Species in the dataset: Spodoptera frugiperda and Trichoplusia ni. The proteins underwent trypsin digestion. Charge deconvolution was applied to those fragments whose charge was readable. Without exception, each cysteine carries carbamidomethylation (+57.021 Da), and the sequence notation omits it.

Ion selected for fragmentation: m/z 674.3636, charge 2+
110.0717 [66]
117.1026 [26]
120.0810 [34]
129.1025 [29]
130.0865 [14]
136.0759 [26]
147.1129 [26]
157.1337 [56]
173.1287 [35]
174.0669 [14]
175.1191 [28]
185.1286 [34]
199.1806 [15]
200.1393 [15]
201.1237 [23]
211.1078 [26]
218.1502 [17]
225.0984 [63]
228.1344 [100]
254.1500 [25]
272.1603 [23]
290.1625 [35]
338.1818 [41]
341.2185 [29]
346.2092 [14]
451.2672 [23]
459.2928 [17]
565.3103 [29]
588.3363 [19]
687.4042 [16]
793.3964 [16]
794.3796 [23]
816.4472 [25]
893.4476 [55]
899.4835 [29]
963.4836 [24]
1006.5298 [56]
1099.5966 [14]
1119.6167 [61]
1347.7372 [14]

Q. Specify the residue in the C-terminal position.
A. Lysine (K)

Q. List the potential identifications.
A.
* ALSLM(ox)EVELQAK (prob. 0.99)

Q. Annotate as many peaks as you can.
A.
mz,ion
129.1025,y1-H2O
130.0865,y1-NH3
147.1129,y1
157.1337,a2
185.1286,b2
200.1393,y2-H2O
201.1237,y2-NH3
218.1502,y2
254.1500,b3-H2O
272.1603,b3
346.2092,y3
459.2928,y4
588.3363,y5
687.4042,y6
816.4472,y7
899.4835,y8-CH4SO
963.4836,y8
1099.5966,y10-CH4SO

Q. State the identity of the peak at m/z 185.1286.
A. The identity of the m/z 185.1286 peak is b2: the first 2 residues (AL), charge 1+.

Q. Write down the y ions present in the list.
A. y1, y2, y3, y4, y5, y6, y7 and y8.